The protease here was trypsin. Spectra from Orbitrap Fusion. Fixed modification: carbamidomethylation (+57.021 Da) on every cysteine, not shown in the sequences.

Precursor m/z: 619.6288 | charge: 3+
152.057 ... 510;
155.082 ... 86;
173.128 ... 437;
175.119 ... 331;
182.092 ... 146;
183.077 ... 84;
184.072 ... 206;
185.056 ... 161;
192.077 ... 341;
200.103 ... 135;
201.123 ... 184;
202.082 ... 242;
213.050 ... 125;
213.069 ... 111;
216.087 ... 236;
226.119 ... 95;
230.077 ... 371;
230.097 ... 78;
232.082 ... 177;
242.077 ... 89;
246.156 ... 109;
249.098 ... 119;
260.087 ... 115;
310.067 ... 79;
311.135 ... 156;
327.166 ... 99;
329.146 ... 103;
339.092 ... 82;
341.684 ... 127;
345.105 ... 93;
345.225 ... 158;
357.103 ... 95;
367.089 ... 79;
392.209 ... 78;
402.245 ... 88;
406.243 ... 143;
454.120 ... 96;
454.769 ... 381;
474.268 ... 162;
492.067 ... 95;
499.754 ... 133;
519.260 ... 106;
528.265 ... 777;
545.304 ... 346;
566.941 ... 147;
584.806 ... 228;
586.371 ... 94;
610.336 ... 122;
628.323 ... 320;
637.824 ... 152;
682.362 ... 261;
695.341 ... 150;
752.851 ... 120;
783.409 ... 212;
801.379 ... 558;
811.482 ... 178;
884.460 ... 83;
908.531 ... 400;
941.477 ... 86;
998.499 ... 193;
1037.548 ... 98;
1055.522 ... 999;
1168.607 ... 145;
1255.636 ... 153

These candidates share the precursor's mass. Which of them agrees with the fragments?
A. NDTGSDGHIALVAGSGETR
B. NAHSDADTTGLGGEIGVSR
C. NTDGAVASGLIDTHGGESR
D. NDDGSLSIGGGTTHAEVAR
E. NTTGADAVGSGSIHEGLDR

(D)

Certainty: near certain
Fragment assignments: SL-CO internal at 173.128, y1 at 175.119, SL internal at 201.123, a2 at 202.082, b2-NH3 at 213.050, b2 at 230.077, DGS-H2O internal at 242.077, y2 at 246.156, DGS internal at 260.087, y6^2 at 341.684, b3 at 345.105, y3 at 345.225, y7^2 at 392.209, y4 at 474.268, y10^2 at 499.754, y11-H2O^2 at 519.260, y11^2 at 528.265, y5 at 545.304, y12^2 at 584.806, y13^2 at 628.323, y6 at 682.362, y7 at 783.409, y8 at 884.460, y9 at 941.477, y10 at 998.499, y11 at 1055.522, y12 at 1168.607, y13 at 1255.636
Further peaks fit a co-eluting peptide: QAEPPQAIINR (2+, m/z 618.84): b2 at 200.103, b3 at 329.146, y3 at 402.245, y7 at 811.482, y8 at 908.531